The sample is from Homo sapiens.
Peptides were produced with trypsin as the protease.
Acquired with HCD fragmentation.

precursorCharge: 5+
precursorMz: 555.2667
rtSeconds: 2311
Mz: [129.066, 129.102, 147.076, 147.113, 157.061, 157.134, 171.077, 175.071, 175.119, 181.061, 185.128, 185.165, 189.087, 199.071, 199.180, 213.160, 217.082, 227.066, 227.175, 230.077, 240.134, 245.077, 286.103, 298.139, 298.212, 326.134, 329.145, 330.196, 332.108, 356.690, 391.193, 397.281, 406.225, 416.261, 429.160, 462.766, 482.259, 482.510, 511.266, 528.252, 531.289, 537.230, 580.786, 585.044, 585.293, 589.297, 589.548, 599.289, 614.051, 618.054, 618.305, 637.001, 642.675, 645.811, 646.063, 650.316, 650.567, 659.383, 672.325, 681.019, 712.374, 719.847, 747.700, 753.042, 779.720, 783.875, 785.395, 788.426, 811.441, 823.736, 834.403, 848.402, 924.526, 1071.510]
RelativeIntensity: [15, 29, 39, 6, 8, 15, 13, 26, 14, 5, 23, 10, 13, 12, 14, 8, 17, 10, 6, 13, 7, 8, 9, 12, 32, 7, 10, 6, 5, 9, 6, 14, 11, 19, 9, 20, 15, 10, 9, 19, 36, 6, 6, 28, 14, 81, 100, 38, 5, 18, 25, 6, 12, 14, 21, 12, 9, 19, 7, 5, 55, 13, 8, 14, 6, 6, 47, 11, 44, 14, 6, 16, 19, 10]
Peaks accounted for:
147.076  a2
157.061  b2-H2O
175.071  b2
175.119  y1
286.103  b3-H2O
329.145  int(AEQ)
330.196  y5 2+
332.108  int(SED)
416.261  y3
429.160  int(SEDP)
531.289  y4
642.675  y16 3+
650.316  y11-NH3 2+
659.383  y5
681.019  y17 3+
753.042  y19 3+
785.395  y13 2+
788.426  y6
823.736  y21 3+
Rank 1: SSEDPTDDSRLPRAEAEQEKDQLR
How sure: fairly high
Could also be: none in contention
Modified residues: none; Elemental formula: C111H182N36O47; Monoisotopic mass: 2771.2958 Da; Precursor mass error: +0.5 ppm; Share of listed intensity explained: 25%; From protein: Optineurin (OPTN, Q96CV9); Location: 121-144; Measured neutral mass: 2771.297 Da; Order not fixed by the main ion series: D4-P5, T6-D7, S9-L11, P12-Q18, Q22-L23